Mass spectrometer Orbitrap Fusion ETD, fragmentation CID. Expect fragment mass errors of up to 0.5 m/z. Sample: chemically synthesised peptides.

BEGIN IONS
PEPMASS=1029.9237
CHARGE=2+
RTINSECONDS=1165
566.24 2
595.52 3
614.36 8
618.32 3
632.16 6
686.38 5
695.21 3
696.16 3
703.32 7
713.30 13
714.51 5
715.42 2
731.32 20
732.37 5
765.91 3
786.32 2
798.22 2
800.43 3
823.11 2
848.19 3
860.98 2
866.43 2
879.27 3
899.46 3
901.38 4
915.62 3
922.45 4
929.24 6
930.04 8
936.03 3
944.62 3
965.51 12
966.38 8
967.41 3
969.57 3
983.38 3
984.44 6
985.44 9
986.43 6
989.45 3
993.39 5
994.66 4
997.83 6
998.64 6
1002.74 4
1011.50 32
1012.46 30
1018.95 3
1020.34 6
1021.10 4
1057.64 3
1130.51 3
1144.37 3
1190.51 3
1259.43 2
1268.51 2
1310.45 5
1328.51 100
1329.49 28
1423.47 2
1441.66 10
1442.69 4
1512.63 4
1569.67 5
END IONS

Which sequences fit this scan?
VTC(+57.02)EGALPSSQESM(+15.99)C(+57.02)SGDK
Confidence: 99%

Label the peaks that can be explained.
* 566.24 = y5
* 618.32 = b6
* 695.21 = y6-H2O
* 703.32 = a7
* 713.30 = y6 or b7-H2O
* 731.32 = b7
* 732.37 = b7 M+1
* 984.44 = b10-H2O
* 985.44 = b10-NH3
* 986.43 = b10-NH3 M+1
* 1130.51 = b11
* 1144.37 = y10
* 1310.45 = y12-H2O
* 1328.51 = y12
* 1329.49 = y12 M+1
* 1441.66 = y13
* 1442.69 = y13 M+1
* 1512.63 = y14
* 1569.67 = y15

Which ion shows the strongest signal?
m/z 1328.51 is due to y12, that is, the last 12 residues (PSSQESMCSGDK), charge 1+.

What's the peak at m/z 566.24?
m/z: 566.24 | Ion: y5 | Description: the last 5 residues (CSGDK), charge 1+